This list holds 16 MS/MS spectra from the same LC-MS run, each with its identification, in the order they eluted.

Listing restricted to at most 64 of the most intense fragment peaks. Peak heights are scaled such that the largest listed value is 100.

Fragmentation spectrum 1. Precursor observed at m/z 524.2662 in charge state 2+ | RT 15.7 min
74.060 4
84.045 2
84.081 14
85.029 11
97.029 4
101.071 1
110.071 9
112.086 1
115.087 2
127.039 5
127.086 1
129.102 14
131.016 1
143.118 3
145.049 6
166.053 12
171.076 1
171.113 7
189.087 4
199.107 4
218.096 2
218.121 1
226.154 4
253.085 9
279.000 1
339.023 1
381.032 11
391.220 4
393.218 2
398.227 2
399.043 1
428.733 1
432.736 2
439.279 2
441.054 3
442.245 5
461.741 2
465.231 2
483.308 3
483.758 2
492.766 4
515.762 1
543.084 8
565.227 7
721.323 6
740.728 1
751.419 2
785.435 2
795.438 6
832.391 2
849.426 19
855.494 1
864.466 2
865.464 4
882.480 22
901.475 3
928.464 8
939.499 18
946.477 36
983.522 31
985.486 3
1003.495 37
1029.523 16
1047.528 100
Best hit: TPSPRQKSM(+15.99)
Reliability: probable, 95%
Mods: oxidation on M9
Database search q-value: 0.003
Neutral mass: 1046.518 Da
Marked peaks: a1 at 74.06, Imm-Q-NH3 at 84.05, Imm-K-NH3 at 84.08, Imm-Q at 101.07, Imm-R-NH3 at 112.09, y1 at 166.05, a2 at 171.11, y2-CH4SO at 189.09, b2 at 199.11, y2 at 253.09, b7++ at 398.23, b8-H2O++ at 432.74, y8-NH3++ at 465.23, b7 at 795.44, y7-NH3 at 832.39, y7 at 849.43, b8-H2O at 864.47, b8 at 882.48, y8-H2O at 928.46, y8 at 946.48, prec at 1047.53

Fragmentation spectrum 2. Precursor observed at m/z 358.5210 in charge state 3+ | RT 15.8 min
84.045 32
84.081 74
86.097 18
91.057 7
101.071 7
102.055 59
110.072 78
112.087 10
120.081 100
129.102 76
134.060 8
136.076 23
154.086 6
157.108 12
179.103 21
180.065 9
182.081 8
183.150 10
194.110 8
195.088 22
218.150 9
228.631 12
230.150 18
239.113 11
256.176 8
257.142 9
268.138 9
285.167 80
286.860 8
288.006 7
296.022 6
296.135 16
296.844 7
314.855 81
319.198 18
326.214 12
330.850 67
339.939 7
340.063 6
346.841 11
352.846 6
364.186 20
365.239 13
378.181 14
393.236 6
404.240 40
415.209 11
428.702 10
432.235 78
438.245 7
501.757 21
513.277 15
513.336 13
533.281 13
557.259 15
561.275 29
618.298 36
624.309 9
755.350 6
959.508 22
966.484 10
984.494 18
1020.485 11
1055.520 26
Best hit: RQFEGHTKA
Reliability: confident, 99%
Mods: none
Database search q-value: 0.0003
Neutral mass: 1072.541 Da
Marked peaks: Imm-E-H2O at 84.05, Imm-K-NH3 at 84.08, Imm-Q at 101.07, Imm-E at 102.06, Imm-H at 110.07, Imm-R-NH3 at 112.09, Imm-F at 120.08, internal-GH at 195.09, y2 at 218.15, y4++ at 228.63, internal-TK at 230.15, internal-HT at 239.11, y5++ at 257.14, b2-NH3 at 268.14, b2 at 285.17, internal-GHT at 296.14, y3 at 319.20, prec-NH3+++ at 352.85, b6++ at 378.18, a3 at 404.24, b3-NH3 at 415.21, b7++ at 428.70, b3 at 432.24, y4-H2O at 438.25, y5 at 513.28, a4 at 533.28, b4 at 561.28, b5 at 618.30, y6-H2O at 624.31, b6 at 755.35, b8-H2O at 966.48, b8 at 984.49

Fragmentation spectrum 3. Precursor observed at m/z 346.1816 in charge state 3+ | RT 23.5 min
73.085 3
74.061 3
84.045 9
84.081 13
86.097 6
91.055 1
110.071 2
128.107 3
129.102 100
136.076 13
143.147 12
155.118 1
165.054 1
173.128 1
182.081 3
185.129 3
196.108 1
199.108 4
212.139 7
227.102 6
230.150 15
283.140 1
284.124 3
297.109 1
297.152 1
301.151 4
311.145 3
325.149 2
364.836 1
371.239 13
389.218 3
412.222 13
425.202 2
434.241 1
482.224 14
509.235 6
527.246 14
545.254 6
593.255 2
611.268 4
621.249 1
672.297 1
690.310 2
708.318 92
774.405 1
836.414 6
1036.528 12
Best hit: VTKPEGKDY
Reliability: confident, 99%
Mods: none
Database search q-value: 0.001
Neutral mass: 1035.523 Da
Marked peaks: Imm-T at 74.06, Imm-E-H2O at 84.05, Imm-K-NH3 at 84.08, Imm-Y at 136.08, a2 at 173.13, y1 at 182.08, internal-PEG at 284.12, y2 at 297.11, internal-GKD at 301.15, internal-KPEG at 412.22, y3 at 425.20, y4 at 482.22, internal-PEGKD at 527.25, y5-H2O at 593.26, y5 at 611.27, y6-H2O at 690.31, y6 at 708.32, y7 at 836.41, prec at 1036.53

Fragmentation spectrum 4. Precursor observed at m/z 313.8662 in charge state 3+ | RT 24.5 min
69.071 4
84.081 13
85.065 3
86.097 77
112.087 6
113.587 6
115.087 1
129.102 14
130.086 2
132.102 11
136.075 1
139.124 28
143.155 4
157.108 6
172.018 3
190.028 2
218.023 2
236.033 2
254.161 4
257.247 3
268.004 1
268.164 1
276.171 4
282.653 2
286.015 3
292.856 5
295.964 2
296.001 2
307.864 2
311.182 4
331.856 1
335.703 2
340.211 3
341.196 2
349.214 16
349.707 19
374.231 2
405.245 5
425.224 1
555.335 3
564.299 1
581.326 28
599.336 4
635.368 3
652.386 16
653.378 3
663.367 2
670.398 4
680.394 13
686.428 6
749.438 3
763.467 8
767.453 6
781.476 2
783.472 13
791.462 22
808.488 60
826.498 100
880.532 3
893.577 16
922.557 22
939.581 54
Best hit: RPGGGRVKI
Reliability: confident, 99%
Mods: none
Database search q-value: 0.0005
Neutral mass: 938.577 Da
Marked peaks: Imm-K-NH3 at 84.08, Imm-L/I at 86.10, Imm-R-NH3 at 112.09, y1 at 132.10, b2 at 254.16, b6-NH3++ at 282.65, prec-H2O+++ at 307.86, b3 at 311.18, b5 at 425.22, b6-NH3 at 564.30, b6 at 581.33, b7-NH3 at 663.37, b7 at 680.39, y7 at 686.43, b8-NH3 at 791.46, b8 at 808.49, prec at 939.58

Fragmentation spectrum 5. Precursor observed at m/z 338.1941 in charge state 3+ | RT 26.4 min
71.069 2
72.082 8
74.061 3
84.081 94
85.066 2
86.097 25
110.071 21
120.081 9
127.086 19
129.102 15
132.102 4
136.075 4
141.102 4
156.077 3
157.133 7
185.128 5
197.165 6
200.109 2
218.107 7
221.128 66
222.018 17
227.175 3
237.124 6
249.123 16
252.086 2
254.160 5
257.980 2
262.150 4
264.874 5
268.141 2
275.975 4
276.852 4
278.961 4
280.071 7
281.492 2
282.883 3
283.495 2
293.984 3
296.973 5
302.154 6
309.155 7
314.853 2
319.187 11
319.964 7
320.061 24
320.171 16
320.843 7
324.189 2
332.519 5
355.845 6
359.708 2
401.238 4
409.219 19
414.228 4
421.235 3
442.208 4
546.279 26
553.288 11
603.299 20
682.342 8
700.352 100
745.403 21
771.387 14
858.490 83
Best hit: KIAPGHSRF
Reliability: confident, 99%
Mods: none
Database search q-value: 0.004
Neutral mass: 1011.560 Da
Marked peaks: Imm-K-NH3 at 84.08, Imm-L/I at 86.10, Imm-H at 110.07, Imm-F at 120.08, y5++ at 302.15, prec-NH3+++ at 332.52, y3 at 409.22, y4 at 546.28, y5 at 603.30, y6-H2O at 682.34, y6 at 700.35, y7 at 771.39

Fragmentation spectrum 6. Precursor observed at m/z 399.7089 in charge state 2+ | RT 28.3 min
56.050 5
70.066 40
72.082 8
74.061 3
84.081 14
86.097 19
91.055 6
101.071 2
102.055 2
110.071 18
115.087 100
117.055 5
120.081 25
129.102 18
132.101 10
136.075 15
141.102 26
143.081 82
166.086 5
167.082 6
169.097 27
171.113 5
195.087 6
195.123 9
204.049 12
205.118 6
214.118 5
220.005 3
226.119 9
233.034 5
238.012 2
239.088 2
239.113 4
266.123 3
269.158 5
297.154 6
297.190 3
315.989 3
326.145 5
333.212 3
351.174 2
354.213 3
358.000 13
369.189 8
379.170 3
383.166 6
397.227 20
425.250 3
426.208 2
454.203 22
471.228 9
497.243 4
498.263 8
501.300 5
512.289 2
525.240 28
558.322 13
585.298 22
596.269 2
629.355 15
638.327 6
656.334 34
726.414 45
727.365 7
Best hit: AAASTHGAL
Reliability: probable, 90%
Mods: none
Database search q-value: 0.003
Neutral mass: 797.403 Da
Marked peaks: Imm-T at 74.06, Imm-L/I at 86.10, Imm-H at 110.07, a2 at 115.09, y1 at 132.10, b2 at 143.08, internal-HG at 195.09, b3 at 214.12, internal-TH at 239.11, internal-HGA at 266.12, internal-STH at 326.15, internal-STHG at 383.17, y5 at 498.26, y6 at 585.30, b7 at 596.27, y7-H2O at 638.33, y7 at 656.33, y8 at 727.37
Probably co-isolated: APAGPAKSV, 2+, precursor 399.23. Ions: b2 at 169.10, y2 at 205.12, b4 at 297.15, y3 at 333.21, y5 at 501.30, y6 at 558.32, y8 at 726.41

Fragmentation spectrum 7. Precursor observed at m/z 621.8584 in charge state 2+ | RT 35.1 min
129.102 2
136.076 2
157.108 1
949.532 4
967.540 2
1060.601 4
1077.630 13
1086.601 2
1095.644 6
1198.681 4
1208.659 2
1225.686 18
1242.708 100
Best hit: RYFKTPRKF
Reliability: probable, 90%
Mods: none
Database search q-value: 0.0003
Neutral mass: 1241.702 Da
Marked peaks: Imm-Y at 136.08, b7 at 949.53, b8-NH3 at 1060.60, b8 at 1077.63, y8 at 1086.60, prec at 1242.71

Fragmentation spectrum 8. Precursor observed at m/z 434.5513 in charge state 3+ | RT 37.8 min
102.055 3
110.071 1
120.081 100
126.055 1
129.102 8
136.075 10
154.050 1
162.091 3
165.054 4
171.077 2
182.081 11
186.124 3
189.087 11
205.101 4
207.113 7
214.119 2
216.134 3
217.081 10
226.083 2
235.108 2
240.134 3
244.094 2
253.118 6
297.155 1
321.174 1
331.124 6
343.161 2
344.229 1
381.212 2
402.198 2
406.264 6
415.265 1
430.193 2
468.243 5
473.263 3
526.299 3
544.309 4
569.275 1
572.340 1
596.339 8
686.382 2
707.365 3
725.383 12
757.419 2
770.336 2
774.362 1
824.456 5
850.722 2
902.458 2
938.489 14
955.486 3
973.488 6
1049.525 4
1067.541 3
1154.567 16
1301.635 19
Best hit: FSENVEKSKAY
Reliability: confident, 99%
Mods: none
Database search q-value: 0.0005
Neutral mass: 1300.632 Da
Marked peaks: Imm-E at 102.06, Imm-F at 120.08, Imm-Y at 136.08, y1 at 182.08, internal-NV-CO at 186.12, internal-SE-CO at 189.09, a2 at 207.11, internal-NV at 214.12, internal-KS at 216.13, internal-SE at 217.08, internal-EN-H2O at 226.08, b2 at 235.11, internal-EN at 244.09, y2 at 253.12, internal-SEN at 331.12, internal-ENV at 343.16, internal-KSK at 344.23, y3 at 381.21, internal-KSKA at 415.27, internal-SENV at 430.19, y4 at 468.24, y10-NH3++ at 569.28, y5 at 596.34, y6-H2O at 707.37, y6 at 725.38, y7 at 824.46, y8 at 938.49, b9 at 1049.53, y9 at 1067.54, y10 at 1154.57, prec at 1301.64

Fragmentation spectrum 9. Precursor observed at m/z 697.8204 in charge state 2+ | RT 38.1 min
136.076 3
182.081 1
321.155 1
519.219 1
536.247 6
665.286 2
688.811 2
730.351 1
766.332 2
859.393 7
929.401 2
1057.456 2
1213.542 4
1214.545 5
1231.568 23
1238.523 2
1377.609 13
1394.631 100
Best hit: RTYDETYQRY
Reliability: confident, 99%
Mods: none
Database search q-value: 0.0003
Neutral mass: 1393.626 Da
Marked peaks: Imm-Y at 136.08, y1 at 182.08, y2-NH3 at 321.16, b4-NH3 at 519.22, b4 at 536.25, b5 at 665.29, prec-H2O++ at 688.81, y5 at 730.35, b6 at 766.33, y6 at 859.39, b7 at 929.40, b8 at 1057.46, b9 at 1213.54, b9 isotope at 1214.55, y9 at 1238.52, prec at 1394.63

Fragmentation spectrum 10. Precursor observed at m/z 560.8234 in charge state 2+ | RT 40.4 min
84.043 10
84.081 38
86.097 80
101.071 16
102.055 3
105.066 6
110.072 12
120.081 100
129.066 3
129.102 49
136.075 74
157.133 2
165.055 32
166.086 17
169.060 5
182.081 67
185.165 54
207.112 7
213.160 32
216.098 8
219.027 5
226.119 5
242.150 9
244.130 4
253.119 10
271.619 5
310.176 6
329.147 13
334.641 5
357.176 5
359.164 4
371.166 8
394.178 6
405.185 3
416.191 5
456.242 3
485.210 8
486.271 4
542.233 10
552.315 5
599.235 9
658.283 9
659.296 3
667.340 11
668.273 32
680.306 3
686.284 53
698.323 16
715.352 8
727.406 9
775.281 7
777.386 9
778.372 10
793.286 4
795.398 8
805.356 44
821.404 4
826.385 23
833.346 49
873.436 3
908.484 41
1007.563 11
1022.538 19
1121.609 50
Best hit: LVIQDKNKY
Reliability: confident, 99%
Mods: none
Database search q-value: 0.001
Neutral mass: 1119.632 Da
Marked peaks: Imm-Q-NH3 at 84.04, Imm-K-NH3 at 84.08, Imm-L/I at 86.10, Imm-Q at 101.07, Imm-Y at 136.08, y1 at 182.08, a2 at 185.17, b2 at 213.16, y2 at 310.18, internal-IQD at 357.18, internal-VIQD at 456.24, internal-DKNK at 486.27, y4 at 552.32, y5 at 667.34, y6-H2O at 777.39, y6-NH3 at 778.37, y6 at 795.40, y7 at 908.48

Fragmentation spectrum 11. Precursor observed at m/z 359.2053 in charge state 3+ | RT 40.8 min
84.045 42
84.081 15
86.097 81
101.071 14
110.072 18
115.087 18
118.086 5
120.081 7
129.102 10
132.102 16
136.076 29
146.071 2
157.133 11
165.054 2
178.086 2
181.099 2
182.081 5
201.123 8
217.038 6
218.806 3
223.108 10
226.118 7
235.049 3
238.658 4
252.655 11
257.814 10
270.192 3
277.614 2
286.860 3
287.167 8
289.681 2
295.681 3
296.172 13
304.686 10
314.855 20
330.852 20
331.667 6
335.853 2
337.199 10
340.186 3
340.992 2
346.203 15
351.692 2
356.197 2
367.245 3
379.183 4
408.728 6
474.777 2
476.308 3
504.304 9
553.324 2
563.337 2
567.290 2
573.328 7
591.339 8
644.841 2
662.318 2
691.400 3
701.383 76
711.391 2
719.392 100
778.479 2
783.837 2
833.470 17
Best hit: RLPHSQPQL
Reliability: confident, 99%
Mods: none
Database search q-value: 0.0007
Neutral mass: 1074.594 Da
Marked peaks: Imm-Q-NH3 at 84.05, Imm-L/I at 86.10, Imm-Q at 101.07, Imm-H at 110.07, y1 at 132.10, internal-QP at 226.12, b4++ at 252.66, b2 at 270.19, b5-H2O++ at 287.17, b5++ at 296.17, y3-NH3 at 340.19, b3 at 367.25, b7++ at 408.73, a4 at 476.31, b4 at 504.30, a5 at 563.34, b5-H2O at 573.33, b5 at 591.34, a6 at 691.40, b6-H2O at 701.38, b6 at 719.39

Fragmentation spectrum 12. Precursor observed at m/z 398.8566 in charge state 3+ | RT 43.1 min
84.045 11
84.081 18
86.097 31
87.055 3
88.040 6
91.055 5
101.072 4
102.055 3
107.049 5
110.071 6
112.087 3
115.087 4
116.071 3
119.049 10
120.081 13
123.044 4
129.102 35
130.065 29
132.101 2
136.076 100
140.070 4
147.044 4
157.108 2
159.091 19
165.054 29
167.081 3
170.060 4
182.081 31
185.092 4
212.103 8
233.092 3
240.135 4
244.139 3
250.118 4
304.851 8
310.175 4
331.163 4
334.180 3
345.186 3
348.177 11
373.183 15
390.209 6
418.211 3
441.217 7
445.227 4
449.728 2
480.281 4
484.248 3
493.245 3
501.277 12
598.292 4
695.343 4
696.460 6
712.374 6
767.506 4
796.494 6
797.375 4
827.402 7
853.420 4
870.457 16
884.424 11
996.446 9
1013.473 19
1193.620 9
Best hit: RSEKPNWDY
Reliability: confident, 99%
Mods: none
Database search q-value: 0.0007
Neutral mass: 1193.548 Da
Marked peaks: Imm-E-H2O at 84.05, Imm-K-NH3 at 84.08, Imm-N at 87.06, Imm-D at 88.04, Imm-E at 102.06, Imm-R-NH3 at 112.09, Imm-Y at 136.08, Imm-W at 159.09, y1 at 182.08, internal-PN at 212.10, b2 at 244.14, a3 at 345.19, b6-NH3++ at 348.18, b3 at 373.18, b7-NH3++ at 441.22, b7++ at 449.73, b4-NH3 at 484.25, b4 at 501.28, b6-NH3 at 695.34, b6 at 712.37, b8-NH3 at 996.45, b8 at 1013.47

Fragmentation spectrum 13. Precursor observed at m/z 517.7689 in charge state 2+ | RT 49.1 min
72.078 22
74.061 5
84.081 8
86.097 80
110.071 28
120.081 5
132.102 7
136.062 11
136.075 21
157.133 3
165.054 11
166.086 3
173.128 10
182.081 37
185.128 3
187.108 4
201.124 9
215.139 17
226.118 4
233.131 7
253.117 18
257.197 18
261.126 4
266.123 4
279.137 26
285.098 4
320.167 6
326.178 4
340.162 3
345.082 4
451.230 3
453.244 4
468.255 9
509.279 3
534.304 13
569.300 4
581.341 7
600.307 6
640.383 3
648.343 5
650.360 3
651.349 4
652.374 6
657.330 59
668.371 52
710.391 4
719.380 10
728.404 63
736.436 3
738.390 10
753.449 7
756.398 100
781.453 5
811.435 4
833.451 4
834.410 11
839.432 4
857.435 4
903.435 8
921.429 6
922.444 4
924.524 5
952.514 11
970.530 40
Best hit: RPSTGTGVM(+15.99)L
Reliability: probable, 90%
Mods: oxidation on M9
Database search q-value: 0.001
Neutral mass: 1033.523 Da
Marked peaks: Imm-T at 74.06, Imm-L/I at 86.10, y1 at 132.10, y2-CH4SO at 215.14, y2-H2O at 261.13, y2 at 279.14, b7-H2O++ at 320.17, b6 at 600.31, b7 at 657.33, a8 at 728.40, b8-H2O at 738.39, b8 at 756.40, b9-CH4SO at 839.43, b9 at 903.44

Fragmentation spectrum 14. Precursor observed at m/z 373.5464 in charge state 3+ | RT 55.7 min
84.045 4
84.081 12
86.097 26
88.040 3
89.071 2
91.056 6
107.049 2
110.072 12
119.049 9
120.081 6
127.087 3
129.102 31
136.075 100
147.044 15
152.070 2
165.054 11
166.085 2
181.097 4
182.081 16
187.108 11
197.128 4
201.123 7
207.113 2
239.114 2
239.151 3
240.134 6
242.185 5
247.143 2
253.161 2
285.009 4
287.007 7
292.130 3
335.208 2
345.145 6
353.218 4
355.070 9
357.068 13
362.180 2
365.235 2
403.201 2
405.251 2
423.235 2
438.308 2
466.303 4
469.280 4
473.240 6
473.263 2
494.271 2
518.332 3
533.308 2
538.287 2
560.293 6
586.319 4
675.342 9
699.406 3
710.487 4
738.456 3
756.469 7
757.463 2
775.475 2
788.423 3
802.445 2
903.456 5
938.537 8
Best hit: YQKLLKYY
Reliability: confident, 99%
Mods: none
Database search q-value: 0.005
Neutral mass: 1117.617 Da
Marked peaks: Imm-Q-NH3 at 84.05, Imm-K-NH3 at 84.08, Imm-L/I at 86.10, Imm-Y at 136.08, y1 at 182.08, internal-KL at 242.19, b2 at 292.13, y2 at 345.15, b3-NH3 at 403.20, internal-LKY at 405.25, b7++ at 469.28, y3 at 473.24, internal-LLKY at 518.33, b4 at 533.31, y4 at 586.32, y5 at 699.41, b6-NH3 at 757.46, y7-NH3 at 938.54

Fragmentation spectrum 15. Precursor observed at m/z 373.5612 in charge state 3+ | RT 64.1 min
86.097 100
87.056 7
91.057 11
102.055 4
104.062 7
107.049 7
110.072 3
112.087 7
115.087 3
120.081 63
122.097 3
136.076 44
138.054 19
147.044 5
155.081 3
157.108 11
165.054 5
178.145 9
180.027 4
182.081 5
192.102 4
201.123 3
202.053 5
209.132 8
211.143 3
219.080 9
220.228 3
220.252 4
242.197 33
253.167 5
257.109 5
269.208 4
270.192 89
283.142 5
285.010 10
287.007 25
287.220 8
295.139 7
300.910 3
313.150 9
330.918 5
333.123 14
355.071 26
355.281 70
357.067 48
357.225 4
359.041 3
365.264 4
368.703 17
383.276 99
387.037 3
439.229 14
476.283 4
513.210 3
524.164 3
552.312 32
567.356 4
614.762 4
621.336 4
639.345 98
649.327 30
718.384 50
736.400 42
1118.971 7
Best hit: RLIPSLRTY
Reliability: confident, 99%
Mods: none
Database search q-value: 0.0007
Neutral mass: 1117.662 Da
Marked peaks: Imm-L/I at 86.10, Imm-R-NH3 at 112.09, Imm-Y at 136.08, y1 at 182.08, internal-SL at 201.12, internal-IP at 211.14, a2 at 242.20, b2-NH3 at 253.17, b2 at 270.19, a3 at 355.28, internal-SLR at 357.23, b3-H2O at 365.26, y6++ at 368.70, b3 at 383.28, y3 at 439.23, y4 at 552.31, b5 at 567.36, y5-H2O at 621.34, y5 at 639.35, y6-H2O at 718.38, y6 at 736.40

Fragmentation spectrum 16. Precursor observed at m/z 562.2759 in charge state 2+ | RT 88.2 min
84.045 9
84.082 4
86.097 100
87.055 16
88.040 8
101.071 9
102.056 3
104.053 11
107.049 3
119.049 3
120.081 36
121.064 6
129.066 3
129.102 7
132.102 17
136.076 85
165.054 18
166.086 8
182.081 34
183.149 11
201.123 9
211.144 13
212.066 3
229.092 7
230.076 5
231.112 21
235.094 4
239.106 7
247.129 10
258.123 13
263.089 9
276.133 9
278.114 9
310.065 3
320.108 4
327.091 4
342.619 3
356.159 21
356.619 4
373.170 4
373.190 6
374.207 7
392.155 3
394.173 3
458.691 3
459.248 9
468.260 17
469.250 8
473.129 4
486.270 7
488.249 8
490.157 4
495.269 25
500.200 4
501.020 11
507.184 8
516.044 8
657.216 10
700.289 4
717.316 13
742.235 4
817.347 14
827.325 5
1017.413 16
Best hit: QFPLYNNDI
Reliability: confident, 98%
Mods: none
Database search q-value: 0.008
Neutral mass: 1122.537 Da
Marked peaks: Imm-Q-NH3 at 84.05, Imm-L/I at 86.10, Imm-N at 87.06, Imm-D at 88.04, a1 at 101.07, Imm-F at 120.08, y1 at 132.10, Imm-Y at 136.08, internal-PL-CO at 183.15, internal-PL at 211.14, internal-NN at 229.09, internal-ND at 230.08, y2 at 247.13, b2-H2O at 258.12, b2 at 276.13, internal-YN at 278.11, b3-NH3 at 356.16, b3 at 373.19, internal-PLY at 374.21, internal-YNN at 392.16, b4-H2O at 468.26, b4-NH3 at 469.25, b4 at 486.27, internal-PLYN at 488.25, internal-YNND at 507.18, internal-PLYNND at 717.32

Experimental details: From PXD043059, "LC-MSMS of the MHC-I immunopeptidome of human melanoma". The sample material stems from Homo sapiens. Sample details: extract: MHC class I immunoprecipitated peptides. These are peptides measured without any protease digest. Acquired on orbitrap.